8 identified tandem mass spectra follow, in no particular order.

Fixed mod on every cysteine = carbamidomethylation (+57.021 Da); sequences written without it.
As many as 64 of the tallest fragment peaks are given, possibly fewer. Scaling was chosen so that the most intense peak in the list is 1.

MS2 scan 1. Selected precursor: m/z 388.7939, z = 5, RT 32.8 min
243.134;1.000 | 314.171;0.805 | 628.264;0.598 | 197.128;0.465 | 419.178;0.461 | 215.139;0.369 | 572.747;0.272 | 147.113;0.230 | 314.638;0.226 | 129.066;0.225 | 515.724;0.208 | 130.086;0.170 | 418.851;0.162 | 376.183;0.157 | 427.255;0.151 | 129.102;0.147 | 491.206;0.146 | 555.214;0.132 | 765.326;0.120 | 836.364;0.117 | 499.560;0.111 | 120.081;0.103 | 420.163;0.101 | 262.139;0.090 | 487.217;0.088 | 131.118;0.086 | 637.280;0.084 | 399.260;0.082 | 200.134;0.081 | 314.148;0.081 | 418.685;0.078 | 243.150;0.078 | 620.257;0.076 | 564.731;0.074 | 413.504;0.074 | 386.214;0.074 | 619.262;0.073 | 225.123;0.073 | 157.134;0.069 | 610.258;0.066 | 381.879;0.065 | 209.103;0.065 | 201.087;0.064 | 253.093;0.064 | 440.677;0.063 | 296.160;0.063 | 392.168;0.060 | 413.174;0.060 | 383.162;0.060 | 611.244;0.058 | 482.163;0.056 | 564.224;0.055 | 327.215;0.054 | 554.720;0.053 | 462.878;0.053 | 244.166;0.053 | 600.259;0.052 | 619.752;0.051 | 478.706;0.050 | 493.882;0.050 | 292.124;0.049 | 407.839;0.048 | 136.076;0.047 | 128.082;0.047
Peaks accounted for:
ion	m/z
y1 +K	147.113
y2 +D	262.139
y3 +N	376.183
y4 +D	491.206
y5 +H	628.264
y5²⁺	314.638
y6 +H	765.326
y6²⁺	383.162
y7 +A	836.364
y7²⁺	418.685
y8²⁺ +H	487.217
y9²⁺ +G	515.724
y10²⁺ +N	572.747
b2 +LE	243.134
b3 +A	314.171
b4 +L	427.255
y1-H2O	129.102
y1-NH3	130.086
y5-H2O	610.258
y5-NH3	611.244
y8-NH3²⁺	478.706
b2-H2O	225.123
b3-H2O	296.160
a2	215.139
a4	399.260
int. EA	201.087
int. HA	209.103
int. HD	253.093
int. HDND	482.163
Best candidate: LEALQIQNGHAHHDNDK (0.99)

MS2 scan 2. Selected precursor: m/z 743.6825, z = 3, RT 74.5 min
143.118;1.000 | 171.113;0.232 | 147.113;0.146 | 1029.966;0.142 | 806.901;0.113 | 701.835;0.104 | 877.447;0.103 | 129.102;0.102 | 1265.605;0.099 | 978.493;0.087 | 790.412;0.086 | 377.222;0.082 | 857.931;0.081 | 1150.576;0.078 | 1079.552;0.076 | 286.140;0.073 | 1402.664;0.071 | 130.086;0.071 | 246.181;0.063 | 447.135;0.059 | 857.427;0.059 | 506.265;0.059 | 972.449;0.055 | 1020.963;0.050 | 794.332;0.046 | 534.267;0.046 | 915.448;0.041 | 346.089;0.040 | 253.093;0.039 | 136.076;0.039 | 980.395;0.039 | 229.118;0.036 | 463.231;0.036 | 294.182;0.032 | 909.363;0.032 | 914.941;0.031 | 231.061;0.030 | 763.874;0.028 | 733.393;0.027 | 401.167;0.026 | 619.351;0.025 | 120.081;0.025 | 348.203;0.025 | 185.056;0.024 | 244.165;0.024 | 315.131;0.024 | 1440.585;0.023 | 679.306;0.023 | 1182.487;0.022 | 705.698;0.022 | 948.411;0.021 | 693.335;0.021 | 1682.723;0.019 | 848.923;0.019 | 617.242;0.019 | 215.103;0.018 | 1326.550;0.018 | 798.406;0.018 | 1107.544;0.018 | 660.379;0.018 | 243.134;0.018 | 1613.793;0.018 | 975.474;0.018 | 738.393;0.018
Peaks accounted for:
ion	m/z
y1 +K	147.113
y2 +V	246.181
y3 +M	377.222
y4 +E	506.265
y5 +L	619.351
y6 +N	733.393
y7 +G	790.412
y8 +S	877.447
y9 +T	978.493
y11 +AT	1150.576
y12 +D	1265.605
y13 +H	1402.664
y13²⁺	701.835
y15²⁺ +PL	806.901
y16²⁺ +T	857.427
y17²⁺ +D	914.941
y18²⁺ +D	972.449
y19²⁺ +D	1029.966
b2 +GL	171.113
b3 +D	286.140
b4 +D	401.167
b6 +DT	617.242
y1-H2O	129.102
y1-NH3	130.086
y19-H2O²⁺	1020.963
a2	143.118
int. LD	229.118
int. DD	231.061
int. LE	243.134
int. HD	253.093
int. DDD	346.089
int. PLH	348.203
int. DDDT	447.135
int. PLHD	463.231
int. PLHDA	534.267
y16²⁺ M+1	857.931
y17²⁺ M+1	915.448
Best candidate: GLDDDTPLHDATTSGNLEMVK (0.99)

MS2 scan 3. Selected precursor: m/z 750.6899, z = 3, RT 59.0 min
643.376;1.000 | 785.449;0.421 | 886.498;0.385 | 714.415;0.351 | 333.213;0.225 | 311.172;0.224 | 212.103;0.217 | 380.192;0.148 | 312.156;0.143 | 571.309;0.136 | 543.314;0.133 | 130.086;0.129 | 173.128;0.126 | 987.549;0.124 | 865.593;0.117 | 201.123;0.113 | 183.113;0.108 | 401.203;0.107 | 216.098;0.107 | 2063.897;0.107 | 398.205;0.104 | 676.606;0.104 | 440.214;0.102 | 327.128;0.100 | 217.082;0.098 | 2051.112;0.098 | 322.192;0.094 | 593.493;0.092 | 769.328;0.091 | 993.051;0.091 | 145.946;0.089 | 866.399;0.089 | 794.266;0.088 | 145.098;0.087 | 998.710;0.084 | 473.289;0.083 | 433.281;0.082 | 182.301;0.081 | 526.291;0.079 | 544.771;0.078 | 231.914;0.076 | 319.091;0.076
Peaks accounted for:
ion	m/z
y3 +SVK	333.213
y6 +PNV	643.376
y6²⁺	322.192
y7 +A	714.415
y8 +A	785.449
y9 +T	886.498
y10 +T	987.549
b2 +LS	201.123
b4 +EA	401.203
b6 +GL	571.309
y1-NH3	130.086
b2-H2O	183.113
b3-H2O	312.156
b5-H2O	440.214
a2	173.128
a6	543.314
int. PN	212.103
int. TN	216.098
int. SE	217.082
int. PNV	311.172
int. PNVS	398.205
Best candidate: LSEAGLSCDDTNTTAAPNVSVK (0.90)

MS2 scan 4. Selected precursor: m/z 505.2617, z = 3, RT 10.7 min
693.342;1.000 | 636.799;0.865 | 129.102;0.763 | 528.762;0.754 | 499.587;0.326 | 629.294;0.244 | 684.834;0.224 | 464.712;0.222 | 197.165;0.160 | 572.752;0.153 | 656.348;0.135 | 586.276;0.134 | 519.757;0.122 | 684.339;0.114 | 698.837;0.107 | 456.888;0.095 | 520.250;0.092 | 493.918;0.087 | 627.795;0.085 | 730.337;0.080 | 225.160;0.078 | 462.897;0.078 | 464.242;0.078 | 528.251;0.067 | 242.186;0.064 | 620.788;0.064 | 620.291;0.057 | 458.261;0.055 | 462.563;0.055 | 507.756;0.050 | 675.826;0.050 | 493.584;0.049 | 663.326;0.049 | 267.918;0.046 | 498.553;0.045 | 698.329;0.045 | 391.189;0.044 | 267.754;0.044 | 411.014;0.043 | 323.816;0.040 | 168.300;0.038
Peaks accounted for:
ion	m/z
y5	656.348
y7²⁺ +RD	464.242
y8²⁺ +E	528.762
y9²⁺ +D	586.276
y9³⁺	391.189
y10²⁺ +T	636.799
y11²⁺ +L	693.342
y11³⁺	462.563
b2 +KL	242.186
b4 +TD	458.261
b11²⁺	684.339
y1-H2O	129.102
y8-H2O²⁺	519.757
y8-NH3²⁺	520.250
y10-H2O²⁺	627.795
y11-NH3²⁺	684.834
b2-NH3	225.160
b11-NH3²⁺	675.826
prec-NH3³⁺	499.587
y11³⁺ M+1	462.897
Best candidate: KLTDERDHSREK (0.99)

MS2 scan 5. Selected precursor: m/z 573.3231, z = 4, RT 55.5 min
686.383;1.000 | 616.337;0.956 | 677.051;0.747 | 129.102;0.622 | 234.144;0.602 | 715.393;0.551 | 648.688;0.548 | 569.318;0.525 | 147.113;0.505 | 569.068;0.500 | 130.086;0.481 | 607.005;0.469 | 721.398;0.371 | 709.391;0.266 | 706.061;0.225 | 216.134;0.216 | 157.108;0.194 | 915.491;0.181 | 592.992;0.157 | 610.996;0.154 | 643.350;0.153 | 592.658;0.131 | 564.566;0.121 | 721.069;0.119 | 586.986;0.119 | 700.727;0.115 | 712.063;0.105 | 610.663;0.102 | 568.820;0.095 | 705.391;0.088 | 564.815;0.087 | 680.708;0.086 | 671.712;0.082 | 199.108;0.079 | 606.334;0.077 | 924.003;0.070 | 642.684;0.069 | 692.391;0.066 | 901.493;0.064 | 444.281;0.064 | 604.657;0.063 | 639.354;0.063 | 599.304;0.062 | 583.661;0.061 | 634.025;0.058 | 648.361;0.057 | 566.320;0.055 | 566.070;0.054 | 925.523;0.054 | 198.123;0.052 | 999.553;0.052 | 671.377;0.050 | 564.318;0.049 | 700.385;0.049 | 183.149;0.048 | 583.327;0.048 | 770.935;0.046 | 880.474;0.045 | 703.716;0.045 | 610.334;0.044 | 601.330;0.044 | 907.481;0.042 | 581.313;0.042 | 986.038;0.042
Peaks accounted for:
ion	m/z
y1 +K	147.113
y2 +S	234.144
y4 +PL	444.281
y17²⁺	925.523
y19³⁺ +HF	712.063
b5	599.304
b15³⁺	592.658
b16²⁺ +A	924.003
b16³⁺	616.337
b17³⁺ +P	648.688
b18³⁺ +L	686.383
b19³⁺ +S	715.393
y1-H2O	129.102
y1-NH3	130.086
y2-H2O	216.134
b13-NH3²⁺	770.935
b16-NH3²⁺	915.491
prec-H2O⁴⁺	568.820
prec-NH3⁴⁺	569.068
prec-NH3⁴⁺ M+1	569.318
b15³⁺ M+1	592.992
Best candidate: RHFSAPSHIRRVLMSAPLSK (0.90)

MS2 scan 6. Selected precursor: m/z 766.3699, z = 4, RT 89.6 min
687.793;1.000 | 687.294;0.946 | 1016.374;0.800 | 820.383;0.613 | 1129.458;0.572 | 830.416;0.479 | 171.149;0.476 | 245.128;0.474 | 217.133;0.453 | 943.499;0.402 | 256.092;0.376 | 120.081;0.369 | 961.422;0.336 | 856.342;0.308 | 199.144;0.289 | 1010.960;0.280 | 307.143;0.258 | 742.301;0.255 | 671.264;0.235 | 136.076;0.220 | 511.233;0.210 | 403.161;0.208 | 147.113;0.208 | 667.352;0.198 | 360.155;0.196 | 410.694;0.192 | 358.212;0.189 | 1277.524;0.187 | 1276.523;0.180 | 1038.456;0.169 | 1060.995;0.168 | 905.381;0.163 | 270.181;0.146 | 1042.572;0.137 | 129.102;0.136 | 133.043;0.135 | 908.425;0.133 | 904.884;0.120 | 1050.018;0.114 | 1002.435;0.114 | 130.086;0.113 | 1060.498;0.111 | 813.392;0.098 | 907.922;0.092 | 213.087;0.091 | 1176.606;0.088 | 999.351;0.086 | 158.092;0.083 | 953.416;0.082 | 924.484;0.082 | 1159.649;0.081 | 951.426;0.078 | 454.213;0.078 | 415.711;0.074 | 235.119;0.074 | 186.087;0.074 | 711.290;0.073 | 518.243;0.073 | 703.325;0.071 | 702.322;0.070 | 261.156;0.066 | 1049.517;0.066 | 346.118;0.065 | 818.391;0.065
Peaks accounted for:
ion	m/z
y1 +K	147.113
y2 +N	261.156
y5 +YRS	667.352
y6 +Y	830.416
y6²⁺	415.711
y7 +L	943.499
y8 +V	1042.572
y14²⁺	924.484
y19²⁺	1176.606
b2 +NA	186.087
b3 +C	346.118
b6 +DHL	711.290
b15²⁺	904.884
b16²⁺ +L	961.422
b17²⁺ +V	1010.960
b18²⁺ +V	1060.498
y1-H2O	129.102
y1-NH3	130.086
y6-NH3	813.392
a2	158.092
imm F	120.081
imm C(cam)	133.043
imm Y	136.076
b15²⁺ M+1	905.381
b18²⁺ M+1	1060.995
Best candidate: NACDHLSGFNVCNRYLVVLYYRSNK (0.99)

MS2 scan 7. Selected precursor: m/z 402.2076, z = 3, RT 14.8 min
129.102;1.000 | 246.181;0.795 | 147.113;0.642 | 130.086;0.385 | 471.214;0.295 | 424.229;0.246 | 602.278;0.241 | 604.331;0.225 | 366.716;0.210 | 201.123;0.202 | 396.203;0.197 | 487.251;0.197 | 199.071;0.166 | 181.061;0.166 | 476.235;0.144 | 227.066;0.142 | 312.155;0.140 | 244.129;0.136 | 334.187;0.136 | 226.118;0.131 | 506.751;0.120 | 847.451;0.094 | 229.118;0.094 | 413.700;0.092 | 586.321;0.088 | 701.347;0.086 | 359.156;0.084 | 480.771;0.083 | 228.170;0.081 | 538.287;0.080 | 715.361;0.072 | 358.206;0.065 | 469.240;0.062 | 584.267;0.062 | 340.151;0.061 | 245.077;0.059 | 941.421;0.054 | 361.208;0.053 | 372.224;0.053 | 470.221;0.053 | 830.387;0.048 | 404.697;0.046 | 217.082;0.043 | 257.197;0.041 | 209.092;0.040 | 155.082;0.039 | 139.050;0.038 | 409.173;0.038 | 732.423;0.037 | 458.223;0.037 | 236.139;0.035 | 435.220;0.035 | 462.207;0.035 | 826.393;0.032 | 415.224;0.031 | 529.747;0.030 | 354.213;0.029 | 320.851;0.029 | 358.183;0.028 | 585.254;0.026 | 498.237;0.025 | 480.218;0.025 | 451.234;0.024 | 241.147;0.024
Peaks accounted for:
ion	m/z
y1 +K	147.113
y2 +V	246.181
y3 +D	361.208
y4 +D	476.235
y5 +K	604.331
y6 +K	732.423
y6²⁺	366.716
y7 +D	847.451
y7²⁺	424.229
y8²⁺ +I	480.771
y8³⁺	320.851
y9²⁺ +D	538.287
b2 +ED	245.077
b8²⁺	480.218
y1-H2O	129.102
y1-NH3	130.086
y2-H2O	228.170
y4-H2O	458.223
y5-H2O	586.321
y6-NH3²⁺	358.206
y7-H2O²⁺	415.224
b2-H2O	227.066
b3-H2O	340.151
b7-H2O	826.393
b7-H2O²⁺	413.700
b8-H2O	941.421
b8-H2O²⁺	471.214
a2	217.082
prec-H2O³⁺	396.203
int. DI-CO	201.123
int. DI	229.118
int. DK	244.129
int. KK	257.197
int. KDD	359.156
int. DKK	372.224
int. DKKD	487.251
Best candidate: EDIDKKDDVK (0.99)

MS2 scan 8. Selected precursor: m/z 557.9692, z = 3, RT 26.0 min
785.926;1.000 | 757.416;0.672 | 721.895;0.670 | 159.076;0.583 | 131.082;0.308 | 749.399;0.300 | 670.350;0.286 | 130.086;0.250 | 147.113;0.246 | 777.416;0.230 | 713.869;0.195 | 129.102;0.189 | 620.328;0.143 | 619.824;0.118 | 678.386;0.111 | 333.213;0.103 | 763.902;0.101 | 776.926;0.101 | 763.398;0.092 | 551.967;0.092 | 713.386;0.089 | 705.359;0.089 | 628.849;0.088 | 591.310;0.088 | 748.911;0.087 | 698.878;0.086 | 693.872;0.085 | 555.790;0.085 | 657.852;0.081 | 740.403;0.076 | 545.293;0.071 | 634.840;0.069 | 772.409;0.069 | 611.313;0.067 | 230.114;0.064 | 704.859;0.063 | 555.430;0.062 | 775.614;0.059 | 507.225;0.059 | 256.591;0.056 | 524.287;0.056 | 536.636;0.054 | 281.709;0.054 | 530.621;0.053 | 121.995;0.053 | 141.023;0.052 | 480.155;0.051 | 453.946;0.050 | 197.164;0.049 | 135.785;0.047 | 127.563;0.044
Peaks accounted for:
ion	m/z
y1 +K	147.113
y3 +SV	333.213
y5 +PD	545.293
y10²⁺	628.849
y11²⁺ +V	678.386
y12²⁺ +S	721.895
y13²⁺ +A	757.416
y14²⁺ +G	785.926
y14³⁺	524.287
b2 +TG	159.076
b3 +A	230.114
b12²⁺	670.350
b13²⁺ +S	713.869
b14²⁺ +V	763.398
y1-H2O	129.102
y1-NH3	130.086
y10-NH3²⁺	620.328
y12-NH3²⁺	713.386
y13-NH3²⁺	748.911
y14-H2O²⁺	776.926
y14-NH3²⁺	777.416
b10-NH3²⁺	555.790
b13-H2O²⁺	704.859
a2	131.082
prec-H2O³⁺	551.967
b13-H2O²⁺ M+1	705.359
b14²⁺ M+1	763.902
Best candidate: TGASVYVRRHPDSVK (0.99)

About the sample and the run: The sample was prepared from Trichoplusia ni. Sample conditions: strain: High Five cells; material: purified recombinant human UBR4/KCMF1/CALM1 complex with copurified insect proteins; extract: HisTrap affinity and size-exclusion purification. Proteins were subjected to digestion with trypsin. Instrument: Orbitrap Exploris 480, HCD.